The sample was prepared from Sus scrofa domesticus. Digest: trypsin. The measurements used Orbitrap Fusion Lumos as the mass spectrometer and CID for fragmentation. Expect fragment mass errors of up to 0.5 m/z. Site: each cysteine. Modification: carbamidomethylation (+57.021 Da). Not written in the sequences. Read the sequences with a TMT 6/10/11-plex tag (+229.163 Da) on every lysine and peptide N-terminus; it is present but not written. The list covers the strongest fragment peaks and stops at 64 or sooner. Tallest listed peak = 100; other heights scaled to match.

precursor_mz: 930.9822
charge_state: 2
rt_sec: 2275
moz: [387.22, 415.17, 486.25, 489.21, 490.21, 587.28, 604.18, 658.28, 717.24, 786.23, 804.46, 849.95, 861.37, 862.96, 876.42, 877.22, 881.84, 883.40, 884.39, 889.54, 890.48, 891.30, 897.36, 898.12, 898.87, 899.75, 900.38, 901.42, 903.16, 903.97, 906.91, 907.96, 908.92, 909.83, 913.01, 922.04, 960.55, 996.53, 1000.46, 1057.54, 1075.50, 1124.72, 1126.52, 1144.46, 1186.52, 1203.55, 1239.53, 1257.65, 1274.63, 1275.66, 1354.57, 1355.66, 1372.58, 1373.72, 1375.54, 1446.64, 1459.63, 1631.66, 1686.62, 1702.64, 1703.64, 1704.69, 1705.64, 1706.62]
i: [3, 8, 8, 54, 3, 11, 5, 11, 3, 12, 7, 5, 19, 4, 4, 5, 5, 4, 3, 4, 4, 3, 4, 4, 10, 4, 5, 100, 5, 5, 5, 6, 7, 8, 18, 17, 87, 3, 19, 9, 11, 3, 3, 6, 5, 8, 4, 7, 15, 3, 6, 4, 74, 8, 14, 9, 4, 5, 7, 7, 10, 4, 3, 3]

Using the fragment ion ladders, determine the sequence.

Precursor: m/z 930.9822; charge: 2+; neutral mass: 1859.950 Da.

Stepping through the y ions from the C-terminus, beginning from water plus a proton (19.018):
y 489.21: +470.19 = a gap, perhaps K(+229.16) + L/I
y 604.18: +114.97 = D
y 717.24: +113.06 = L/I
y 804.46: +87.22 = S
y 861.37: +56.91 = G
y 960.55: +99.18 = V
y 1075.50: +114.95 = D
y 1203.55: +128.05 = Q
y 1274.63: +71.08 = A
y 1375.54: +100.91 = T
y 1446.64: +71.10 = A
What remains between the final y ion and the whole peptide (MH+)? 414.32 = a gap, perhaps A + N, or G + Q, after taking off the terminal +229.16

b fragments, read from the N-terminus, starting with one proton (1.007):
b2 415.17: +414.16 = a gap, perhaps A + N, or G + Q, after taking off the terminal +229.16
b3 486.25: +71.08 = A
b4 587.28: +101.03 = T
b5 658.28: +71.00 = A
b6 786.23: +127.95 = Q
b7 901.42: +115.19 = D
b8 1000.46: +99.04 = V
b9 1057.54: +57.08 = G
b10 1144.46: +86.92 = S
b11 1257.65: +113.19 = L/I
b12 1372.58: +114.93 = D
b13 1459.63: +87.05 = S
MH+ less water exceeds the last b ion by 383.32, corresponding to a stretch that the mass alone does not identify

Partial sequence: [414.16]ATAQDVGSLDS[383.32]. I and L are not distinguished.

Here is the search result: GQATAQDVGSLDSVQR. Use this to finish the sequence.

The gap of 414.16 is [+229.1629]-GQ, calculated 414.243.
The gap of 383.32 is VQR, calculated 383.228.
Calculated mass 1859.954 Da; observed 1859.950 Da.

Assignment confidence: very strong
Explained peaks: 387.22 = a2+, 415.17 = b2+, 486.25 = b3+, 489.21 = y4+, 490.21 = y4+ M+1, 587.28 = b4+, 604.18 = y5+, 658.28 = b5+, 717.24 = y6+, 786.23 = b6+, 804.46 = y7+, 861.37 = y8+, 883.40 = b7-H2O+, 901.42 = b7+, 922.04 = precursor-H2O++, 960.55 = y9+, 1000.46 = b8+, 1057.54 = b9+, 1075.50 = y10+, 1126.52 = b10-H2O+, 1144.46 = b10+, 1186.52 = y11-NH3+, 1203.55 = y11+, 1239.53 = b11-H2O+, 1257.65 = b11+, 1274.63 = y12+, 1275.66 = y12+ M+1, 1354.57 = b12-H2O+, 1372.58 = b12+, 1373.72 = b12+ M+1, 1375.54 = y13+, 1446.64 = y14+, 1459.63 = b13+